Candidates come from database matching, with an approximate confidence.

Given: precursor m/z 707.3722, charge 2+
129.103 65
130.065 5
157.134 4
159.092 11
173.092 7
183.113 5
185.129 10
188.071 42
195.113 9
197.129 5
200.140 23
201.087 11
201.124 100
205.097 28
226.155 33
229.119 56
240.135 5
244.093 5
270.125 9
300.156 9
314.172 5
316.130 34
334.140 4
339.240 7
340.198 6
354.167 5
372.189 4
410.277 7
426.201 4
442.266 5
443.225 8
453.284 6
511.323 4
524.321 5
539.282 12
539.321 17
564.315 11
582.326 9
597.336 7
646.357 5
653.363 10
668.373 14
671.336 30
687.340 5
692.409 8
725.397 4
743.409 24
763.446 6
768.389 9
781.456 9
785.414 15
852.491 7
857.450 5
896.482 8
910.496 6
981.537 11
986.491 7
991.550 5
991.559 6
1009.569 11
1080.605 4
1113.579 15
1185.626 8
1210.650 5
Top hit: DLAKENPKLAEW [almost certain]
Chemical formula: C64H100N16O20
Calculated mass: 1412.7300 Da
Bond coverage: 10 of 11
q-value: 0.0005
Protein match: Putative serine/threonine-protein phosphatase C06A1.3 (C06A1.3, P48458)
Residues: 25-36
Taxon: Caenorhabditis elegans
Measured neutral mass: 1412.730 Da
Identified fragments: 157.134 int. LA-CO | 159.092 Imm-W | 173.092 int. AE-CO | 185.129 int. LA | 200.140 int. AK | 201.087 int. AE | 201.124 a2 | 205.097 y1 | 226.155 int. PK | 229.119 b2 | 244.093 int. EN | 300.156 b3 | 314.172 int. LAE | 316.130 y2-H2O | 334.140 y2 | 339.240 int. PKL | 340.198 int. NPK | 372.189 int. KEN | 410.277 int. PKLA | 442.266 int. LAKE | 443.225 int. AKEN | 453.284 int. NPKL | 539.282 b5-H2O | 539.321 int. PKLAE | 646.357 y5 | 671.336 b6 | 725.397 y6-H2O | 743.409 y6 | 768.389 b7 | 857.450 y7 | 896.482 b8 | 986.491 y8 | 991.559 b9-H2O | 1009.569 b9 | 1080.605 b10 | 1185.626 y10

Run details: Sample: Caenorhabditis elegans. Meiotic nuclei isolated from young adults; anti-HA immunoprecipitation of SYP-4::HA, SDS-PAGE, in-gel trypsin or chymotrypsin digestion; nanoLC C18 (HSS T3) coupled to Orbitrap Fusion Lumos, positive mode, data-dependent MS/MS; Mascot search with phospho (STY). Experimental condition: strain: syp-4::ha(ie29); gfp::cosa-1(meIs8); genotype: HA-tagged SYP-4, GFP-tagged COSA-1; material: meiotic nuclei from germline; time: young adult (48 hours after L1); medium: peptone-enriched nematode growth medium with E. coli OP50; treatment: bait: anti-HA antibody (SYP-4::HA); extract: anti-HA immunoprecipitation, in-gel digestion. Protease used: chymotrypsin.